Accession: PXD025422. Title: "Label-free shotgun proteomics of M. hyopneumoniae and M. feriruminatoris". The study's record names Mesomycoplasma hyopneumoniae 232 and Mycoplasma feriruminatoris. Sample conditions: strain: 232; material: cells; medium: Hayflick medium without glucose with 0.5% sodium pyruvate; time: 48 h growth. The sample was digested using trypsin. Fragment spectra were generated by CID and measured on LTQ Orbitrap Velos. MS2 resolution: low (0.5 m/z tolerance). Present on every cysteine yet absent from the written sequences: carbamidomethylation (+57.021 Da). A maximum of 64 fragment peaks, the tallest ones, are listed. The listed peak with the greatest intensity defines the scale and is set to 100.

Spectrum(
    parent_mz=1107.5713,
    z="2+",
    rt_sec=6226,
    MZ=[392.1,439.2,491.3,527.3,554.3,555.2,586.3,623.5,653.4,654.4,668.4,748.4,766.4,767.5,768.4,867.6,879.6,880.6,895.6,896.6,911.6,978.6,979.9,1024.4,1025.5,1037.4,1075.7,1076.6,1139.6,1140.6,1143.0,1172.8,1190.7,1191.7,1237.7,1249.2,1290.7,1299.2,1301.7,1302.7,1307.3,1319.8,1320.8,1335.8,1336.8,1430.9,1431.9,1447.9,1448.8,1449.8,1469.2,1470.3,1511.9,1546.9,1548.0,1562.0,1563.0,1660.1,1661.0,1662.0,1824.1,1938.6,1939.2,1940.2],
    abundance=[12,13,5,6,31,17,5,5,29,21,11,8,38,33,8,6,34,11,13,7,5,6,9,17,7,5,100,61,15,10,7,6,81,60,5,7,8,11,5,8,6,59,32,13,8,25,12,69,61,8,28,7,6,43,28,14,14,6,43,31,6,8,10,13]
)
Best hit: YIDYLVQEDPVLLVDYTR
Assignment confidence: confident
Mods: none | Monoisotopic mass: 2213.1256 Da | Error: +1.1 ppm | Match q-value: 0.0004 | Organism: Mesomycoplasma hyopneumoniae | Precursor neutral mass: 2213.128 Da | Stretches of unproven order: Y1-D3, T17-R18
Identified fragments:
* 392.1 = b3
* 439.2 = y3
* 527.3 = a4
* 554.3 = y4
* 653.4 = y5
* 668.4 = b5
* 748.4 = y6-H2O
* 766.4 = y6
* 867.6 = a7
* 879.6 = y7
* 880.6 = y7 isotope
* 895.6 = b7
* 896.6 = b7 isotope
* 978.6 = y8
* 1024.4 = b8
* 1025.5 = b8 isotope
* 1075.7 = y9
* 1076.6 = y9 isotope
* 1139.6 = b9
* 1140.6 = b9 isotope
* 1172.8 = y10-H2O
* 1190.7 = y10
* 1191.7 = y10 isotope
* 1301.7 = y11-H2O
* 1302.7 = y11-NH3
* 1319.8 = y11
* 1320.8 = y11 isotope
* 1335.8 = b11
* 1336.8 = b11 isotope
* 1430.9 = b12-H2O or y12-NH3
* 1447.9 = y12
* 1546.9 = y13
* 1548.0 = y13 isotope
* 1562.0 = b13
* 1563.0 = b13 isotope
* 1660.1 = y14
* 1661.0 = b14
* 1662.0 = b14 isotope
* 1939.2 = b16
* 1940.2 = b16 isotope